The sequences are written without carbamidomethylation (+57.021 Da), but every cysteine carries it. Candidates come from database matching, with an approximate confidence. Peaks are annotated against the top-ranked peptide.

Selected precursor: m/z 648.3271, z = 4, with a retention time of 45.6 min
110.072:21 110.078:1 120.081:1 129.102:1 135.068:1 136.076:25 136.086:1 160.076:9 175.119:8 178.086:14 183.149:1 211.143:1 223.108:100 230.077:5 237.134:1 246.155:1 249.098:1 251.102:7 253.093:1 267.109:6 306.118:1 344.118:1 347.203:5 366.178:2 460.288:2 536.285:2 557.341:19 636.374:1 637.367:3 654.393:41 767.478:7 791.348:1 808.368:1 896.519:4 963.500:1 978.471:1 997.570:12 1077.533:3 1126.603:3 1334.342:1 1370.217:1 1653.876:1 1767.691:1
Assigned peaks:
mz,ion
175.119,y_1 +R
246.155,y_2 +A
347.203,y_3 +T
460.288,y_4 +L
557.341,y_5 +P
654.393,y_6 +P
767.478,y_7 +L
896.519,y_8 +E
997.570,y_9 +T
1126.603,y_10 +E
251.102,b_2 +SY
637.367,y_6-NH3
223.108,a_2
183.149,internal-LP-CO
211.143,internal-LP
230.077,internal-NN[+0.9840]
237.134,internal-VH
249.098,internal-HE-H2O
253.093,internal-DH
267.109,internal-HE
344.118,internal-NN[+0.9840]N
366.178,internal-DHL
110.072,H immonium
136.076,Y immonium
Match: SYNN[+0.9840]NVDHLGIVHETELPPLTAR - 35%; SYN[+0.9840]NNVDHLGIVHETELPPLTAR - 30%; SYNNN[+0.9840]VDHLGIVHETELPPLTAR - 30%

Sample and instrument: Organism(s): Homo sapiens. The peptides come from proteins digested with trypsin. MS/MS fragmentation: HCD.